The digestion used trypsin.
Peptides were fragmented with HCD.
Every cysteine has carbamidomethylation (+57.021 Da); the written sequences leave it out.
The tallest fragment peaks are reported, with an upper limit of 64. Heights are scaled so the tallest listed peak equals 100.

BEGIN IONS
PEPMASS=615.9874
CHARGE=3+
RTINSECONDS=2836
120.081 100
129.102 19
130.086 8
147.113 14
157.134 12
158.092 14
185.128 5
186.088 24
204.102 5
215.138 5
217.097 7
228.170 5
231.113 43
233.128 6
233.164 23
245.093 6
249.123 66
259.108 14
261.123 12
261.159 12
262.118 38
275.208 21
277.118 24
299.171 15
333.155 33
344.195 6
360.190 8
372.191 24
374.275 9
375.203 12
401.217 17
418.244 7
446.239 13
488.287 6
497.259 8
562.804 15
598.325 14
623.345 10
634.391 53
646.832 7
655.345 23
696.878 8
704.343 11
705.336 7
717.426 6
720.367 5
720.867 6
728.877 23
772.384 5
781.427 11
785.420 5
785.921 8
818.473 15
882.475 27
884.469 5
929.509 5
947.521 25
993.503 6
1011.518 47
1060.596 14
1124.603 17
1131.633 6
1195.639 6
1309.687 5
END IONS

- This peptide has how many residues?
  A total of 15 residues.

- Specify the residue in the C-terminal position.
  K = lysine.

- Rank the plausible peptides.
  EFLFNAIETM[Oxidation]PYVKK
Match probability: 0.99

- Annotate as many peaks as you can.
  F immonium (120.08) | a2 (249.12) | y5 (634.39) | y8 (1011.52) | FN internal (262.12) | FNA internal (333.16) | y7 (882.48) | y8-CH4SO (947.52) | b2 (277.12) | NA internal (186.09) | b3-H2O (372.19) | y11++ (655.35) | FL-CO internal (233.16) | y12++ (728.88) | y2 (275.21) | y1-H2O (129.10) | y9 (1124.60) | y9++ (562.80) | NAI internal (299.17) | y7-CH4SO (818.47) | NA-CO internal (158.09) | b2-H2O (259.11) | y10++ (598.33) | y1 (147.11) | y9-CH4SO (1060.60) | LFNA internal (446.24) | PY internal (261.12) | FL internal (261.16) | LFN internal (375.20) | AI-CO internal (157.13) | y6 (781.43) | b6-H2O (704.34) | y11-CH4SO++ (623.35) | y3 (374.28) | PYV internal (360.19) | y8-H2O++ (497.26) | y13++ M+1 (785.92) | y12-CH4SO++ (696.88) | y1-NH3 (130.09) | y11-NH3++ (646.83) | PY-CO internal (233.13) | y12-NH3++ M+1 (720.87) | y6-CH4SO (717.43) | PYVK internal (488.29) | y10 (1195.64) | y10-CH4SO (1131.63) | y8-H2O (993.50) | y12-NH3++ (720.37) | y13++ (785.42) | AI internal (185.13) | VK internal (228.17) | y11 (1309.69)

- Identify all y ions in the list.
  y1, y2, y3, y5, y6, y7, y8, y9, y10, y11, y12 and y13.